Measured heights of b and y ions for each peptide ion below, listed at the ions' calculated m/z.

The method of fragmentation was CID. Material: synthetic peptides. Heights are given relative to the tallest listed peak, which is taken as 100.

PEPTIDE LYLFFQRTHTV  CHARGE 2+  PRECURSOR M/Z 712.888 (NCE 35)
Mz 219.134 Int 2 y2+
Mz 277.155 Int 24 b2+
Mz 307.174 Int 1 y5++
Mz 356.193 Int 4 y3+
Mz 371.204 Int 1 y6++
Mz 390.239 Int 16 b3+
Mz 444.738 Int 2 y7++
Mz 457.241 Int 4 y4+
Mz 484.771 Int 1 b7++
Mz 518.272 Int 16 y8++
Mz 535.295 Int 2 b8++
Mz 537.307 Int 10 b4+
Mz 574.814 Int 47 y9++
Mz 603.825 Int 48 b9++
Mz 613.342 Int 23 y5+
Mz 654.348 Int 100 b10++
Mz 656.346 Int 22 y10++
Mz 684.376 Int 12 b5+
Mz 741.400 Int 23 y6+
Mz 812.434 Int 3 b6+
Mz 888.469 Int 45 y7+
Mz 968.535 Int 15 b7+
Mz 1035.537 Int 36 y8+
Mz 1069.583 Int 22 b8+
Mz 1148.621 Int 15 y9+
Mz 1206.642 Int 10 b9+
Mz 1311.684 Int 1 y10+

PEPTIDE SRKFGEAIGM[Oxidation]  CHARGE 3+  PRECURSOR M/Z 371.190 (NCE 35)
Mz 166.053 Int 11 y1+
Mz 186.621 Int 1 b3++
Mz 223.075 Int 9 y2+
Mz 244.140 Int 1 b2+
Mz 260.156 Int 1 b4++
Mz 288.666 Int 1 b5++
Mz 336.159 Int 1 y3+
Mz 353.188 Int 3 b6++
Mz 372.235 Int 1 b3+
Mz 388.706 Int 2 b7++
Mz 407.196 Int 1 y4+
Mz 434.715 Int 1 y8++
Mz 445.248 Int 22 b8++
Mz 473.759 Int 100 b9++
Mz 512.766 Int 1 y9++
Mz 519.304 Int 1 b4+
Mz 536.238 Int 1 y5+
Mz 576.325 Int 1 b5+
Mz 593.260 Int 1 y6+
Mz 705.368 Int 1 b6+
Mz 740.328 Int 1 y7+
Mz 776.405 Int 1 b7+

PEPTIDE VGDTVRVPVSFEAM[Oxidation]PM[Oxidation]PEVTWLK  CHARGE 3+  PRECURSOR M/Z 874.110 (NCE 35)
Mz 260.197 Int 2 y2+
Mz 272.124 Int 1 b3+
Mz 274.166 Int 1 y4++
Mz 364.208 Int 1 b7++
Mz 373.172 Int 2 b4+
Mz 388.221 Int 1 y6++
Mz 436.747 Int 2 y7++
Mz 446.276 Int 7 y3+
Mz 462.269 Int 1 b9++
Mz 472.240 Int 2 b5+
Mz 510.265 Int 3 y8++
Mz 547.324 Int 12 y4+
Mz 558.792 Int 81 y9++
Mz 579.319 Int 4 b11++
Mz 628.341 Int 10 b6+
Mz 632.309 Int 18 y10++
Mz 643.841 Int 16 b12++
Mz 646.392 Int 10 y5+
Mz 667.828 Int 16 y11++
Mz 679.359 Int 34 b13++
Mz 727.410 Int 21 b7+
Mz 732.349 Int 8 y12++
Mz 752.877 Int 54 b14++
Mz 775.435 Int 8 y6+
Mz 801.403 Int 15 b15++
Mz 824.462 Int 12 b8+
Mz 849.399 Int 25 y14++
Mz 898.934 Int 3 y15++
Mz 923.447 Int 11 b17++
Mz 923.531 Int 11 b9+
Mz 947.460 Int 15 y16++
Mz 987.969 Int 4 b18++
Mz 996.994 Int 4 y17++
Mz 1010.563 Int 6 b10+
Mz 1019.523 Int 6 y8+
Mz 1037.503 Int 20 b19++
Mz 1075.045 Int 3 y18++
Mz 1088.027 Int 8 b20++
Mz 1116.576 Int 100 y9+
Mz 1124.579 Int 3 y19++
Mz 1157.631 Int 7 b11+
Mz 1181.066 Int 7 b21++
Mz 1232.616 Int 2 y21++
Mz 1237.608 Int 14 b22++
Mz 1263.611 Int 11 y10+
Mz 1286.674 Int 16 b12+
Mz 1334.648 Int 5 y11+
Mz 1357.711 Int 10 b13+
Mz 1463.691 Int 1 y12+
Mz 1504.746 Int 29 b14+
Mz 1601.799 Int 2 b15+
Mz 1697.791 Int 1 y14+
Mz 1748.835 Int 1 b16+

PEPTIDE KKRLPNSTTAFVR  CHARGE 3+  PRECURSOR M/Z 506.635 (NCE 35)
Mz 175.119 Int 6 y1+
Mz 207.153 Int 1 b3++
Mz 211.132 Int 1 y3++
Mz 257.197 Int 1 b2+
Mz 274.187 Int 3 y2+
Mz 297.174 Int 1 y5++
Mz 312.221 Int 1 b5++
Mz 347.698 Int 1 y6++
Mz 369.243 Int 5 b6++
Mz 391.214 Int 3 y7++
Mz 412.759 Int 6 b7++
Mz 413.298 Int 4 b3+
Mz 421.256 Int 14 y3+
Mz 448.235 Int 2 y8++
Mz 463.283 Int 14 b8++
Mz 492.293 Int 32 y4+
Mz 496.762 Int 11 y9++
Mz 513.806 Int 2 b9++
Mz 526.382 Int 3 b4+
Mz 549.325 Int 5 b10++
Mz 553.304 Int 2 y10++
Mz 593.341 Int 29 y5+
Mz 622.859 Int 8 b11++
Mz 623.435 Int 5 b5+
Mz 631.354 Int 22 y11++
Mz 672.393 Int 12 b12++
Mz 694.388 Int 27 y6+
Mz 695.402 Int 100 y12++
Mz 737.478 Int 3 b6+
Mz 781.420 Int 9 y7+
Mz 824.510 Int 1 b7+
Mz 895.463 Int 2 y8+
Mz 925.558 Int 1 b8+
Mz 992.516 Int 1 y9+
Mz 1026.605 Int 1 b9+
Mz 1105.600 Int 1 y10+
Mz 1244.711 Int 1 b11+